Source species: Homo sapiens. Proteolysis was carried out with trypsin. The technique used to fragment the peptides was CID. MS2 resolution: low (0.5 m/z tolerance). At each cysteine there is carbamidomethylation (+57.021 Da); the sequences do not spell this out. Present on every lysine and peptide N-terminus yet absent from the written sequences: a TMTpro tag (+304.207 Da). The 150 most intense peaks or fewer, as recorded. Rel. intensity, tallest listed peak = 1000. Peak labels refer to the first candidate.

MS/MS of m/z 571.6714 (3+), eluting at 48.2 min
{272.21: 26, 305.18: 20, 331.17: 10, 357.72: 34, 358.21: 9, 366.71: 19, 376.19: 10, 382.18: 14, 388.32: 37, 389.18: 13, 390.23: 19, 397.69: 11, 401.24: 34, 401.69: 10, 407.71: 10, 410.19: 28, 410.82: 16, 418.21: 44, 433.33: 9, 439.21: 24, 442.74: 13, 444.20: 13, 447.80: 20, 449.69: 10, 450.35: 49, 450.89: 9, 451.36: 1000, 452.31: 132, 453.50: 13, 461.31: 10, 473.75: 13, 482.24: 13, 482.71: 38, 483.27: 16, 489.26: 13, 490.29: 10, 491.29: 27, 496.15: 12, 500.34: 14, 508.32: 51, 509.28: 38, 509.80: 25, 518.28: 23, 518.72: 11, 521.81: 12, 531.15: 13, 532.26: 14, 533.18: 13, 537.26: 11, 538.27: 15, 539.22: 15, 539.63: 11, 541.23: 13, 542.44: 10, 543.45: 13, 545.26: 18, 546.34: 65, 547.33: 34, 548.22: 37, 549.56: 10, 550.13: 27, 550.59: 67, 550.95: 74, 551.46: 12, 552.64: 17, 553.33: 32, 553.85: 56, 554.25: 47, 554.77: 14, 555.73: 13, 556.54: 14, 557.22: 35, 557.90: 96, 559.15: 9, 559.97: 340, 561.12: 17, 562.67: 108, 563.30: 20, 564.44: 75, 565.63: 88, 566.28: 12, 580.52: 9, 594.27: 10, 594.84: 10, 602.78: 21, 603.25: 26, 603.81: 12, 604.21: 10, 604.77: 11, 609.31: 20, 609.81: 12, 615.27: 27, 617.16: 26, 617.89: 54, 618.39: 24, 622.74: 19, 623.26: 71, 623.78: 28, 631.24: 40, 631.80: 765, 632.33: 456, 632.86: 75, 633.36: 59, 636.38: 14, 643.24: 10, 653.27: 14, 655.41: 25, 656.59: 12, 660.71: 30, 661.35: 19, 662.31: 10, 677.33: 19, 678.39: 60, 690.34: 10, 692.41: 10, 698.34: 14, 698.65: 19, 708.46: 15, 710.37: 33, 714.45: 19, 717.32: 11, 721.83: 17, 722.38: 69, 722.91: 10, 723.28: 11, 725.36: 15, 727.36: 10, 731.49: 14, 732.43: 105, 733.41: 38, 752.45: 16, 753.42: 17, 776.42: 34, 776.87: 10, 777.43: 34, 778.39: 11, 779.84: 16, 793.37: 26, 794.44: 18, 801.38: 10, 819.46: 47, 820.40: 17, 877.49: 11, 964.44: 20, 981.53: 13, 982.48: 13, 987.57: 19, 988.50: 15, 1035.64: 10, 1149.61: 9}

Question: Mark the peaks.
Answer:
* 410.19 = b(6)++
* 451.36 = y(1)
* 452.31 = y(1) isotope
* 491.29 = y(6)++
* 564.44 = y(2)
* 565.63 = parent-H2O+++
* 631.80 = b(10)++
* 678.39 = y(3)
* 732.43 = b(5)
* 733.41 = b(5) isotope
* 776.42 = y(4)-NH3
* 793.37 = y(4)
* 819.46 = b(6)
* 820.40 = b(6) isotope

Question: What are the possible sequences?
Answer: AAVSVSTDNIK
Conf.: near certain, 99%

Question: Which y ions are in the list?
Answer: y1, y2, y3, y4 and y6.

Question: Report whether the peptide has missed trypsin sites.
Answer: Zero.